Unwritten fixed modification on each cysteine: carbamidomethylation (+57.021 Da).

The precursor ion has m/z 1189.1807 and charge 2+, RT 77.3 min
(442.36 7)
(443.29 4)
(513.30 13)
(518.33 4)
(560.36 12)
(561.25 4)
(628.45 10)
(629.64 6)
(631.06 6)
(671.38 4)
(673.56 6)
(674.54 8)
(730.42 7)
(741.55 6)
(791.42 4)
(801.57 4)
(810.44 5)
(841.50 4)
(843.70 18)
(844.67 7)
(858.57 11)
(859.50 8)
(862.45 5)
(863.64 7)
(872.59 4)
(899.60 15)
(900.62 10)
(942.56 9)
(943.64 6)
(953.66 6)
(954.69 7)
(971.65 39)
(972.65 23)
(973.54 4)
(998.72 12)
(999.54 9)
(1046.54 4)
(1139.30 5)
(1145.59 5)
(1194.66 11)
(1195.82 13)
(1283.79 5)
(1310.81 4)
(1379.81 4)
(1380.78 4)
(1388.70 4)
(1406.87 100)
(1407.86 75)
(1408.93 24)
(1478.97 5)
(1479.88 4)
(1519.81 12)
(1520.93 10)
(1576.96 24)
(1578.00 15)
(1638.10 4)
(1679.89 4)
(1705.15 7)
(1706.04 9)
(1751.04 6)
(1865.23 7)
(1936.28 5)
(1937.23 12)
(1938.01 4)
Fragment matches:
y(4): 442.36
y(5) +A: 513.30
y(6) +D: 628.45
y(7) +I: 741.55
y(9) +GT: 899.60
y(10) +V: 998.72
y(12) +PV: 1194.66
y(14) +PD: 1406.87
y(15) +L: 1519.81
y(16) +G: 1576.96
b(6): 673.56
b(7) +Q: 801.57
b(8) +G: 858.57
b(9) +L: 971.65
b(13): 1379.81
b(14) +V: 1478.97
b(18): 1865.23
b(19) +A: 1936.28
b(8)-NH3: 841.50
b(9)-H2O: 953.66
b(9)-NH3: 954.69
y(9) isotope: 900.62
b(9) isotope: 972.65
y(10) isotope: 999.54
y(14) isotope: 1407.86
b(14) isotope: 1479.88
y(15) isotope: 1520.93
y(16) isotope: 1578.00
Ranking:
1. IYLALVQGLPDPVVGTIDAPIGR, probability 0.99
Error: +2.2 ppm
Intensity explained: 65%
Backbone bonds with an ion: 11 of 22
Protein: Pseudouridine synthase (H641_06603, U1EWR2)
Location: 169-191
Residues whose order the peaks leave open: I1-V6, P10-D11, P12-V13, G15-T16, P20-R23

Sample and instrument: The sample was obtained from Cutibacterium granulosum DSM 20700. Cleaved with trypsin. Spectra were acquired by CID fragmentation; the instrument was Orbitrap Fusion Lumos. MS2 resolution: low (0.5 m/z tolerance).